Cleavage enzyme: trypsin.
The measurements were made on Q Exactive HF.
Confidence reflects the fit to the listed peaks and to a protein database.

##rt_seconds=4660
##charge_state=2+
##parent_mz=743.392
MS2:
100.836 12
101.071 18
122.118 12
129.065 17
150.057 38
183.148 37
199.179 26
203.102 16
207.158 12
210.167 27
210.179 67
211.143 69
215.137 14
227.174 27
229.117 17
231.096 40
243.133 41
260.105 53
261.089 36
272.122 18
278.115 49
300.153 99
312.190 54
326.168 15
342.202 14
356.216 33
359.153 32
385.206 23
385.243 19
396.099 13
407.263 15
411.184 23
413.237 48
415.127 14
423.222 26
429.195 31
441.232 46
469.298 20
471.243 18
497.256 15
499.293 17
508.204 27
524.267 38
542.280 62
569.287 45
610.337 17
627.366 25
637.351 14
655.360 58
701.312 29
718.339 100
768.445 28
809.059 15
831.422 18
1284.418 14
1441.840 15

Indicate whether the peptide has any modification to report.
No, there is none to report.

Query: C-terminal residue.
It is methionine (M).

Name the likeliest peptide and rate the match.
ADLLELLPITEQM
ID confidence: 90%

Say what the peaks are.
101.071 Q immonium | 150.057 y1+ | 260.105 y2-H2O+ | 261.089 y2-NH3+ | 278.115 y2+ | 300.153 b3+ | 312.190 internal PIT | 342.202 internal DLL | 356.216 internal LLE | 359.153 internal TEQ | 385.243 a4+ | 413.237 b4+ | 441.232 internal PITE | 469.298 internal LLEL | 471.243 internal DLLE | 508.204 y4+ | 524.267 b5-H2O+ | 542.280 b5+ | 569.287 internal PITEQ | 627.366 a6+ | 637.351 b6-H2O+ | 655.360 b6+ | 701.312 y6-NH3+ | 718.339 y6+ | 768.445 b7+ | 831.422 y7+

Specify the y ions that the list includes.
y1, y2, y4, y6 and y7.